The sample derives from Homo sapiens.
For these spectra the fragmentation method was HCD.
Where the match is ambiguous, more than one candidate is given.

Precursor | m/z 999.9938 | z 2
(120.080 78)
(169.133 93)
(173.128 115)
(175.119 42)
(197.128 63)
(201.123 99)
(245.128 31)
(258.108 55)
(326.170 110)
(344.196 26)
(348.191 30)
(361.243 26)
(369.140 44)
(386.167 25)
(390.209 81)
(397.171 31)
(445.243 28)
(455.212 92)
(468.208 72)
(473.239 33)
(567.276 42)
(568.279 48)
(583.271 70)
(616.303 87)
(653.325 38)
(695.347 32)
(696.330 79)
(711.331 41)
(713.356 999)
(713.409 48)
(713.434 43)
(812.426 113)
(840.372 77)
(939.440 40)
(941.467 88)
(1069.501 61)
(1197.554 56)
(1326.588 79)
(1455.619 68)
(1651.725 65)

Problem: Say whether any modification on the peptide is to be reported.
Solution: No reportable modification.

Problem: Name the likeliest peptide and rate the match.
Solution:
  SIFPVEEQQEVPPETNR [confident, 99%]

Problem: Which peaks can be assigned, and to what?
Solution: 713.356 -> y6, 173.128 -> a2, 812.426 -> y7, 326.170 -> PVE internal, 201.123 -> b2, 169.133 -> PV-CO internal, 455.212 -> PVEE internal, 941.467 -> y8, 616.303 -> y5, 390.209 -> y3, 696.330 -> y6-NH3, 120.080 -> imm F, 583.271 -> PVEEQ internal, 197.128 -> PV internal, 258.108 -> EQ internal, 175.119 -> y1, 711.331 -> PVEEQQ internal, 473.239 -> FPVE internal, 695.347 -> y6-H2O, 245.128 -> FP internal, 348.191 -> b3, 445.243 -> b4, 344.196 -> FPV internal, 386.167 -> EQQ internal

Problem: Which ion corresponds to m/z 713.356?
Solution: m/z 713.356 is y6: the last 6 residues (PPETNR), charge 1+.

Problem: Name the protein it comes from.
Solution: Aspartyl/asparaginyl beta-hydroxylase (ASPH, Q12797), residues 299 to 315.